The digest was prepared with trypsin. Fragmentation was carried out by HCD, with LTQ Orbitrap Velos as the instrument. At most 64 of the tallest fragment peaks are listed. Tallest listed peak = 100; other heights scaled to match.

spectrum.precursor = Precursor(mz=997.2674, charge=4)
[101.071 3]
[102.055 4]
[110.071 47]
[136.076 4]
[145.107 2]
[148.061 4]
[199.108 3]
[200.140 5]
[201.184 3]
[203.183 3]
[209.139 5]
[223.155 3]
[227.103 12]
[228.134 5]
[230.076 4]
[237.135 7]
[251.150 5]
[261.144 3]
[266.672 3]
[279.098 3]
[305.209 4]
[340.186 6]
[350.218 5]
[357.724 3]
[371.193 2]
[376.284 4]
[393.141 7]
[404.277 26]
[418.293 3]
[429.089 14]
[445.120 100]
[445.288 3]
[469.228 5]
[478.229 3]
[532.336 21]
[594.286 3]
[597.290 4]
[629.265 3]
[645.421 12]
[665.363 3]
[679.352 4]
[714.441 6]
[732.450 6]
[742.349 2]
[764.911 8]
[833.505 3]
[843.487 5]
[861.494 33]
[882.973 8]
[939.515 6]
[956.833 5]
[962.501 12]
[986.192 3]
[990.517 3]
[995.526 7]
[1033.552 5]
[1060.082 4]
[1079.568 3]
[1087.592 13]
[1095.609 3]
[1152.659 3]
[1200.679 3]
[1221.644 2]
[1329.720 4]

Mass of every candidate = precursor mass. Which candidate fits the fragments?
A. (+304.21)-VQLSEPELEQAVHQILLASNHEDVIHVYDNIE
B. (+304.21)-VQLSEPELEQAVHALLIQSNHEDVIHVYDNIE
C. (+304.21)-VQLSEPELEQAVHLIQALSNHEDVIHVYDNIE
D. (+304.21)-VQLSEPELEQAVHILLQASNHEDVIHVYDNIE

The answer is C.

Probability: 99%
Fragment matches: 148.061 y1 | 261.144 y2 | 404.277 b1 | 532.336 b2 | 645.421 b3 | 732.450 b4 | 861.494 b5 | 1087.592 b7 | 1200.679 b8 | 1329.720 b9 | 882.973 b13++ | 939.515 b14++ | 1060.082 b16++ | 1095.609 b17++ | 962.501 b23+++ | 995.526 b24+++ | 714.441 b4-H2O | 843.487 b5-H2O | 376.284 a1 | 833.505 a5 | 199.108 int(EP-CO) | 200.140 int(NI-CO) | 209.139 int(VH-CO) | 223.155 int(HL-CO) | 227.103 int(EP) | 228.134 int(NI) | 230.076 int(DN) | 237.135 int(VH) | 251.150 int(HL) | 279.098 int(YD) | 340.186 int(PEL) | 350.218 int(VHL) | 371.193 int(LEQ) | 393.141 int(YDN) | 469.228 int(EPEL) | 597.290 int(PELEQ) | 101.071 imm(Q) | 102.055 imm(E) | 110.071 imm(H) | 136.076 imm(Y) | 305.209 tag ion